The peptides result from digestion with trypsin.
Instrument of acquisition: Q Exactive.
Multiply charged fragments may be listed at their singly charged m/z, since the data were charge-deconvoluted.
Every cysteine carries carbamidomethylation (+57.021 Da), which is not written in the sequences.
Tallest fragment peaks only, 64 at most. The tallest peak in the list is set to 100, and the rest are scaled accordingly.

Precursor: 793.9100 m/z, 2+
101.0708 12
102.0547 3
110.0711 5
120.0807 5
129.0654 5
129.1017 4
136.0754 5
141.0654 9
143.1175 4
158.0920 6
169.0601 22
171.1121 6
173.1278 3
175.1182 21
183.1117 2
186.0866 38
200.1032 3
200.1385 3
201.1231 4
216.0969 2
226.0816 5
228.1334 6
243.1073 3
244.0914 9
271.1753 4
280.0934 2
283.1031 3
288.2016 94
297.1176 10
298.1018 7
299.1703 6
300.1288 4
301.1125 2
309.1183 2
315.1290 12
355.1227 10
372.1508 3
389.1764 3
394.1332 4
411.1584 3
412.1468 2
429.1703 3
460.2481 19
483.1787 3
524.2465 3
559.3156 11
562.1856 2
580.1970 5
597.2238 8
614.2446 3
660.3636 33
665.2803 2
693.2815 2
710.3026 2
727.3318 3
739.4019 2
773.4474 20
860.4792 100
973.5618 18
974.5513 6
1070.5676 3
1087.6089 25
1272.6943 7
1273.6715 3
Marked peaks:
mz,ion
175.1182,y(1)
288.2016,y(2)
460.2481,y(4)
660.3636,y(6)
773.4474,y(7)
860.4792,y(8)
973.5618,y(9)
1087.6089,y(10)
1272.6943,y(12)
186.0866,b(2)
315.1290,b(3)
372.1508,b(4)
614.2446,b(6)
727.3318,b(7)
271.1753,y(2)-NH3
1070.5676,y(10)-NH3
169.0601,b(2)-NH3
297.1176,b(3)-H2O
298.1018,b(3)-NH3
355.1227,b(4)-NH3
483.1787,b(5)-NH3
597.2238,b(6)-NH3
710.3026,b(7)-NH3
158.0920,a(2)
143.1175,internal-IG-CO
171.1121,internal-IG
173.1278,internal-IS-CO
183.1117,internal-IS-H2O
200.1385,internal-NI-CO
201.1231,internal-IS
216.0969,internal-NE-CO
226.0816,internal-NE-H2O
228.1334,internal-NI
243.1073,internal-QN
244.0914,internal-NE
283.1031,internal-NEG-H2O
300.1288,internal-GQN
301.1125,internal-NEG
429.1703,internal-NEGQ
101.0708,immonium Q
102.0547,immonium E
Assignment: ANEGQNISLSIGDLR
Match probability: 99%
Mass error: -0.3 ppm; Explained intensity: 85%; Cleavages seen: 11 of 14